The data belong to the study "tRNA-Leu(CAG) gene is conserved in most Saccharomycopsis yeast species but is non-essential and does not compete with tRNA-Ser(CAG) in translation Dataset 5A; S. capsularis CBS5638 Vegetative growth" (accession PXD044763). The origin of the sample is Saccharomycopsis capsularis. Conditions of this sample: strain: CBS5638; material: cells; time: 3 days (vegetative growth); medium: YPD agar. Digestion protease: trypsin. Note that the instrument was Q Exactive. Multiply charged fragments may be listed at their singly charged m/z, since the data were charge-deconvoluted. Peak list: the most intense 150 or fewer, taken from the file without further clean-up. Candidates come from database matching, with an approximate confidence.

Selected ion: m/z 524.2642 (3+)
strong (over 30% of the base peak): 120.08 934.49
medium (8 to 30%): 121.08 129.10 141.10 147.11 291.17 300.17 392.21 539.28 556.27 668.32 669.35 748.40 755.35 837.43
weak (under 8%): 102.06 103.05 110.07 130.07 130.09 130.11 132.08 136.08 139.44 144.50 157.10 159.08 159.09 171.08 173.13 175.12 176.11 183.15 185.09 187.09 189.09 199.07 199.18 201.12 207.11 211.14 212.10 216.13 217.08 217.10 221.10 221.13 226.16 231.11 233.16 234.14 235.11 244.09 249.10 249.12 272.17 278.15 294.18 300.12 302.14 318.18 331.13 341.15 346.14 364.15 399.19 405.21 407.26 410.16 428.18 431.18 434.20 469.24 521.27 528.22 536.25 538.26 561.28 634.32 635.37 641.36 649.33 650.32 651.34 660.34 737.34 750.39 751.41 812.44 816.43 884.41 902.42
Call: KPNESIFSEFTGSK
P(correct): 99%
Other candidates: n/a
Modified residues: none; Molecular formula: C70H107N17O24; Bond coverage: 11 of 13; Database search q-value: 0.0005; Protein match: 2-oxoglutarate dehydrogenase, mitochondrial (DASC09_060480, A0AAV5QVJ2)
Ions assigned:
y1	147.11
y2	234.14
y3	291.17
y4	392.21
y5	539.28
y6	668.32
y7	755.35
y8	902.42
b2	226.16
b4	469.24
b5	556.27
b6	669.35
b7	816.43
y1-18	129.10
y1-17	130.09
y2-18	216.13
y5-18	521.27
y6-18	650.32
y7-18	737.34
y8-18	884.41
b5-18	538.26
b6-18	651.34
a6	641.36
internal-SI-28	173.13
internal-ES-28	189.09
internal-ES-18	199.07
internal-SI	201.12
internal-FS-28	207.11
internal-PN	212.10
internal-ES	217.08
internal-FT-28	221.13
internal-FT-18	231.11
internal-FS	235.11
internal-NE	244.09
internal-FT	249.12
internal-NES	331.13
internal-PNE	341.15
internal-FSE	364.15
internal-PNES	428.18
Imm-E	102.06
Imm-F	120.08
Imm-F M+1	121.08
y1-18 M+1	130.11